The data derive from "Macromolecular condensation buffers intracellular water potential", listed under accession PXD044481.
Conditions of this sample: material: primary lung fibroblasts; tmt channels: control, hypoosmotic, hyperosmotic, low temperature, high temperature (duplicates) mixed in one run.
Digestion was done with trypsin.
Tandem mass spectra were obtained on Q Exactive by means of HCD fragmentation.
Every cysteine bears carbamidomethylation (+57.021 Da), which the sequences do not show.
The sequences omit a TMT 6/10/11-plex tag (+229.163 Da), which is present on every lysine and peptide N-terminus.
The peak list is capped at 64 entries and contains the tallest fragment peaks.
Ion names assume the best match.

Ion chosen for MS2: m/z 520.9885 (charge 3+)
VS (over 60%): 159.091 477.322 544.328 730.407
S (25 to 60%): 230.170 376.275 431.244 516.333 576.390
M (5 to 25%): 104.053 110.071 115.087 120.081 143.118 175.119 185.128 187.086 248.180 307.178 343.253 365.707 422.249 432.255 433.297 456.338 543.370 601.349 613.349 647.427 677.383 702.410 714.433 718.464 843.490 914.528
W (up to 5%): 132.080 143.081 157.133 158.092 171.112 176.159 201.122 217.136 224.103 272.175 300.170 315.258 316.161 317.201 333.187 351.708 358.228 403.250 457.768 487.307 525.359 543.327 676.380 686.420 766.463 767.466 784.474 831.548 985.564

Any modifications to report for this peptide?
None to report.

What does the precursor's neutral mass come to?
Result 1559.944 Da; calc: (m/z − 1.00728) × 3.

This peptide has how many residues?
Residues: 10.

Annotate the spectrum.
376.28 [y1+] | 477.32 [y2+] | 576.39 [y3+] | 647.43 [y4+] | 718.46 [y5+] | 831.55 [y6+] | 317.20 [b1+] | 431.24 [b2+] | 544.33 [b3+] | 730.41 [b4+] | 843.49 [b5+] | 914.53 [b6+] | 985.56 [b7+] | 403.25 [a2+] | 516.33 [a3+] | 702.41 [a4+] | 115.09 [int(AA-CO)] | 143.08 [int(AA)] | 143.12 [int(AV-CO)] | 157.13 [int(LA-CO)] | 171.11 [int(AV)] | 185.13 [int(LA)] | 201.12 [int(VT)] | 272.18 [int(IW-CO)] | 300.17 [int(IW)] | 159.09 [immonium W] | 230.17 [cleaved tag]

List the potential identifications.
SNIWLAAVTK
Certainty: 0.99
Looks chimeric with: LLSPGSVMLVSAR (3+, m/z 520.31): 175.12 [y1+] | 333.19 [y3+] | 432.26 [y4+] | 456.34 [b2+] | 543.37 [b3+] | 676.38 [y6+] | 784.47 [b6+]